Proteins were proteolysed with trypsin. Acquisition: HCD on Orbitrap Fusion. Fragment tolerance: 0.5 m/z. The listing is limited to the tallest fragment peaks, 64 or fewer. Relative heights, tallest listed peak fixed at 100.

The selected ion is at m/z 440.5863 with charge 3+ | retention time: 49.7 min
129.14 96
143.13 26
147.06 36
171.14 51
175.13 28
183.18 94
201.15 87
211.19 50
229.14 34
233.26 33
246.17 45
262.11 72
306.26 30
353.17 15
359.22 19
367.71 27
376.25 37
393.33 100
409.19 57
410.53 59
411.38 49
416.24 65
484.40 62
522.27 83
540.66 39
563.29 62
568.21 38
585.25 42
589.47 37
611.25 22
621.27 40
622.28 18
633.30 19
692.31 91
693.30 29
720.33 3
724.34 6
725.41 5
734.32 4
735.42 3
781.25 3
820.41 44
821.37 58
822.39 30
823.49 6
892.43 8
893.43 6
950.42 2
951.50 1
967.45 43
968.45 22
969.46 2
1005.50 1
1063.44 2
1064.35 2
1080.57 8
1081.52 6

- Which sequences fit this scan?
    AAPLFKEFGALR 98%

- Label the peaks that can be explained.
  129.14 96 ?
143.13 26 b2
147.06 36 ?
171.14 51 ?
175.13 28 y1
183.18 94 ?
201.15 87 ?
211.19 50 ?
229.14 34 ?
233.26 33 ?
246.17 45 ?
262.11 72 ?
306.26 30 ?
353.17 15 b4
359.22 19 y3
367.71 27 ?
376.25 37 ?
393.33 100 y10+++
409.19 57 ?
410.53 59 y7++
411.38 49 ?
416.24 65 y4
484.40 62 y8++
522.27 83 ?
540.66 39 y9++
563.29 62 y5
568.21 38 ?
585.25 42 ?
589.47 37 y10++
611.25 22 b6-NH3
621.27 40 ?
622.28 18 ?
633.30 19 ?
692.31 91 y6
693.30 29 y6 iso1
720.33 3 ?
724.34 6 ?
725.41 5 ?
734.32 4 ?
735.42 3 ?
781.25 3 ?
820.41 44 y7
821.37 58 ?
822.39 30 ?
823.49 6 ?
892.43 8 ?
893.43 6 ?
950.42 2 y8-NH3
951.50 1 y8-NH3 iso1
967.45 43 y8
968.45 22 y8 iso1
969.46 2 ?
1005.50 1 ?
1063.44 2 ?
1064.35 2 ?
1080.57 8 y9
1081.52 6 y9 iso1